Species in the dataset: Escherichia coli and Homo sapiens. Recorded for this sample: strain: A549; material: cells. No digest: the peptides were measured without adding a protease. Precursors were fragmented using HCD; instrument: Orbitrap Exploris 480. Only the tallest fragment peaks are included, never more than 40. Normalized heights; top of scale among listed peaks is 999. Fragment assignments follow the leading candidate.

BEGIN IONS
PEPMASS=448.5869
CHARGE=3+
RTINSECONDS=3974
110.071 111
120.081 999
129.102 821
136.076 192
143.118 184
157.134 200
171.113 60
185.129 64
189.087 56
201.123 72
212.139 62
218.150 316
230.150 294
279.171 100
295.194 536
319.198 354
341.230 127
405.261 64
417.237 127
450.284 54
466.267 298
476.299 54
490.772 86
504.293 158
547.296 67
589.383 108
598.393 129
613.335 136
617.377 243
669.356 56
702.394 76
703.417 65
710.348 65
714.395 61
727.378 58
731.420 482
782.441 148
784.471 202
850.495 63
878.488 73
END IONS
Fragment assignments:
y2+ +KA 218.150
y3+ +T 319.198
y4+ +F 466.267
y5+ +F 613.335
y6+ +N 727.378
b2+ +AL 185.129
b3+ +R 341.230
b4+ +Y 504.293
b5+ +L 617.377
b6+ +N 731.420
b7+ +F 878.488
y2-NH3+ 201.123
y6-NH3+ 710.348
b6-NH3+ 714.395
a2+ 157.134
a4+ 476.299
a5+ 589.383
a7+ 850.495
int. TK-H2O 212.139
int. TK 230.150
int. RYLN 547.296
imm(F) 120.081
imm(Y) 136.076
Hits: {"ALRYLNFFTKA": 0.99}
Chemical formula: C65H98N16O15
Mass error: -0.7 ppm
Share of listed intensity explained: 61%
Bonds covered: 8 of 10
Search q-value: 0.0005
Protein: Proliferating cell nuclear antigen (PCNA, P12004)
Position in protein: 208-218
Organism: Homo sapiens